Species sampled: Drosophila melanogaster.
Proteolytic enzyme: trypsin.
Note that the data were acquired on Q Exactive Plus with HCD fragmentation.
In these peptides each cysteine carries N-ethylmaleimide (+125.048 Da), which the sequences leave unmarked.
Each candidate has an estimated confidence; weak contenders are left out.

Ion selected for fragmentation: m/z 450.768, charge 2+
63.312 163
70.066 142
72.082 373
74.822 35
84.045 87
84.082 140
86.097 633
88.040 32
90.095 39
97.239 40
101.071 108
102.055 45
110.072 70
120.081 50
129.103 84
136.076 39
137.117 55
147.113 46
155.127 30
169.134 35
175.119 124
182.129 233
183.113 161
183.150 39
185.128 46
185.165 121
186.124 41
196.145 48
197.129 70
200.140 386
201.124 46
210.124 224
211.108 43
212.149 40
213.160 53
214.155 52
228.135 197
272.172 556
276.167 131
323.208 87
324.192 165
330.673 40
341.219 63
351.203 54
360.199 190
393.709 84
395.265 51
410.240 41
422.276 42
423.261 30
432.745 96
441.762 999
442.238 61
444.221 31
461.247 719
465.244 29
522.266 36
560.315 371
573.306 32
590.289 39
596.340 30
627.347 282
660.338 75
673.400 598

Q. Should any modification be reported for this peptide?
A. No, there is none to report.

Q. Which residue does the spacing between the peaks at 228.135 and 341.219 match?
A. The gap is 113.084, which matches leucine or isoleucine (L/I), residue mass 113.084.

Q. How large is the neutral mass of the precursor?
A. 899.521 Da, from (m/z − 1.00728) × 2.

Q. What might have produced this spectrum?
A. QVLVTGQR (0.99)

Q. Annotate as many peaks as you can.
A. precursor-H2O++ (441.762), y4+ (461.247), immonium L/I (86.097), y6+ (673.400), a2+ (200.140), immonium V (72.082), y5+ (560.315), b2-H2O+ (210.124), b2+ (228.135), y3+ (360.199), b3-NH3+ (324.192), internal-VT-H2O (183.113), y1+ (175.119), internal-VL-CO (185.165), a1+ (101.071), b3-H2O+ (323.208), immonium Q-NH3 (84.045), b3+ (341.219), internal-VL (213.160), internal-VT (201.124), b2-NH3+ (211.108), b4-H2O+ (422.276), y4-NH3+ (444.221), b4-NH3+ (423.261)

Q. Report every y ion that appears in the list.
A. y1, y3, y4, y5 and y6.

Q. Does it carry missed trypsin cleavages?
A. It has none.